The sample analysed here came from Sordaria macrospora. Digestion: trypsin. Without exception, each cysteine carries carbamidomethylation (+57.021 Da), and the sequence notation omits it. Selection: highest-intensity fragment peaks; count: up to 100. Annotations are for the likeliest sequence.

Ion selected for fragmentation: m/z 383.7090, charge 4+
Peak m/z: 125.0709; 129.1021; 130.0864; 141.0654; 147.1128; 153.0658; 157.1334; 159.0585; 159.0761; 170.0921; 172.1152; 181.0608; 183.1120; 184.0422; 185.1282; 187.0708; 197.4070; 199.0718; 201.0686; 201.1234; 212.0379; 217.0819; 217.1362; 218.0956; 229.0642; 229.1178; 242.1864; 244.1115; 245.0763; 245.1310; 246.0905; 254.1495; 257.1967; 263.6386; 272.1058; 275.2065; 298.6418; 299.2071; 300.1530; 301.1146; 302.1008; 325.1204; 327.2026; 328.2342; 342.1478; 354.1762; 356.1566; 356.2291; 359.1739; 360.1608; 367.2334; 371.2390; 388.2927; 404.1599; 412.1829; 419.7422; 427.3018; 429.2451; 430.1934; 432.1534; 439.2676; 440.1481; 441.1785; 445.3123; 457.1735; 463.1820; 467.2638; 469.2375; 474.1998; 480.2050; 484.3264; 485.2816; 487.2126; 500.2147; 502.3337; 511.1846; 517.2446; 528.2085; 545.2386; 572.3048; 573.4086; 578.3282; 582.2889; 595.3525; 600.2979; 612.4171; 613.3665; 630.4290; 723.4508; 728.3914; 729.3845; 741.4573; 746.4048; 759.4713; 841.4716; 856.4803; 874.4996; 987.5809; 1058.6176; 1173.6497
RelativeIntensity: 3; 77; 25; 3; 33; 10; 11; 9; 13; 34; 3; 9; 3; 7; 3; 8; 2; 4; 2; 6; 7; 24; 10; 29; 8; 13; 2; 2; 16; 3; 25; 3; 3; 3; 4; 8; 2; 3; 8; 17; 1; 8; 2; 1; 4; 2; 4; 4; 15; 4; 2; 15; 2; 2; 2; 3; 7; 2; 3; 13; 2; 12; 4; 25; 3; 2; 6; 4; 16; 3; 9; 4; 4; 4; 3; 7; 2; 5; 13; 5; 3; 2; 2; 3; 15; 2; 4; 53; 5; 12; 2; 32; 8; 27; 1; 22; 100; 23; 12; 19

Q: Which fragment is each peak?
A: 147.1128 [y1 +K] | 275.2065 [y2 +K] | 388.2927 [y3 +L] | 445.3123 [y4 +G] | 573.4086 [y5 +K] | 630.4290 [y6 +G] | 759.4713 [y7 +E] | 874.4996 [y8 +D] | 987.5809 [y9 +I] | 1058.6176 [y10 +A] | 1173.6497 [y11 +D] | 246.0905 [b2 +NM] | 359.1739 [b3 +I] | 474.1998 [b4 +D] | 545.2386 [b5 +A] | 129.1021 [y1-H2O] | 130.0864 [y1-NH3] | 257.1967 [y2-H2O] | 427.3018 [y4-H2O] | 741.4573 [y7-H2O] | 856.4803 [y8-H2O] | 229.0642 [b2-NH3] | 342.1478 [b3-NH3] | 457.1735 [b4-NH3] | 528.2085 [b5-NH3] | 218.0956 [a2] | 517.2446 [a5] | 157.1334 [int AI-CO] | 159.0761 [int DA-CO] | 185.1282 [int AI] | 187.0708 [int DA] | 201.1234 [int ID-CO] | 217.0819 [int DE-CO] | 217.1362 [int MI-CO] | 229.1178 [int ID] | 242.1864 [int LK] | 245.0763 [int DE] | 245.1310 [int MI] | 299.2071 [int KGL] | 300.1530 [int IDA] | 356.2291 [int GKGL] | 360.1608 [int MID] | 430.1934 [int DEGK]

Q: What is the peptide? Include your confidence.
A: NMIDAIDEGKGLKK, almost certain